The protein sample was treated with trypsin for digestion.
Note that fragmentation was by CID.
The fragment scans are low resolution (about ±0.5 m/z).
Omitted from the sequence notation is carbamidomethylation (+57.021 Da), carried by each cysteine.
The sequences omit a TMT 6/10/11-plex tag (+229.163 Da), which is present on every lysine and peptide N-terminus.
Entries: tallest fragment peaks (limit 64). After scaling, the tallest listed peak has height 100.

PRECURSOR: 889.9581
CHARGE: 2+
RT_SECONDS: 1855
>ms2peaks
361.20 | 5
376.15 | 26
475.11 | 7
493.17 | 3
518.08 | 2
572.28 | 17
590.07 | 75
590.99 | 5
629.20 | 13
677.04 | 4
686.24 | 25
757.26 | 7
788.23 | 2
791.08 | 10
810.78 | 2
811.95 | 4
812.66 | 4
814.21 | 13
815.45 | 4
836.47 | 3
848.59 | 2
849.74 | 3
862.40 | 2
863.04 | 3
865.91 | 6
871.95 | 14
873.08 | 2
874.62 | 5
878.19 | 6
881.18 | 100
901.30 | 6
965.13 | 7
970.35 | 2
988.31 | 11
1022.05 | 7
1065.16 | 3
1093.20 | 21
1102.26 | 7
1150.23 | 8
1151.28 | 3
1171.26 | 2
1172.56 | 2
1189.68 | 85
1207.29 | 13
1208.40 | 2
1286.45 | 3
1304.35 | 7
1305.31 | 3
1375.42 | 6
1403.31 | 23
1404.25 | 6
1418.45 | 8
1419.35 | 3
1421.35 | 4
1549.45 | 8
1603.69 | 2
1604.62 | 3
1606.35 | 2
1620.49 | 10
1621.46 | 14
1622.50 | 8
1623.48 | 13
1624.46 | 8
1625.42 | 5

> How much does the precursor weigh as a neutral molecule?
The expression (m/z − 1.00728) × 2 evaluates to 1777.902 Da.

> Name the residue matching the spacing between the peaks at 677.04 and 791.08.
That is a gap of 114.04, so it matches asparagine (N) (residue mass 114.04).

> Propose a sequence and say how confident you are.
MNDSNSSGAGGPVK
Conf.: high
Other candidates: none

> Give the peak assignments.
376.15 is y1 +K, 572.28 is y3 +PV, 629.20 is y4 +G, 686.24 is y5 +G, 757.26 is y6 +A, 814.21 is y7 +G, 901.30 is y8 +S, 988.31 is y9 +S, 1102.26 is y10 +N, 1418.45 is y13 +NDS, 590.07 is b3 +MND, 677.04 is b4 +S, 791.08 is b5 +N, 878.19 is b6 +S, 965.13 is b7 +S, 1093.20 is b9 +GA, 1150.23 is b10 +G, 1207.29 is b11 +G, 1403.31 is b13 +PV, 970.35 is y9-H2O, 1375.42 is a13, 881.18 is parent-H2O(2+), 590.99 is b3 13C, 1151.28 is b10 13C, 1208.40 is b11 13C, 1404.25 is b13 13C, 1419.35 is y13 13C

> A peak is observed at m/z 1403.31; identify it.
m/z: 1403.31 | Ion: b13 | Description: the first 13 residues (MNDSNSSGAGGPV), charge 1+

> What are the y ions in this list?
y1, y3, y4, y5, y6, y7, y8, y9, y10 and y13.

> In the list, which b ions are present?
b3, b4, b5, b6, b7, b9, b10, b11 and b13.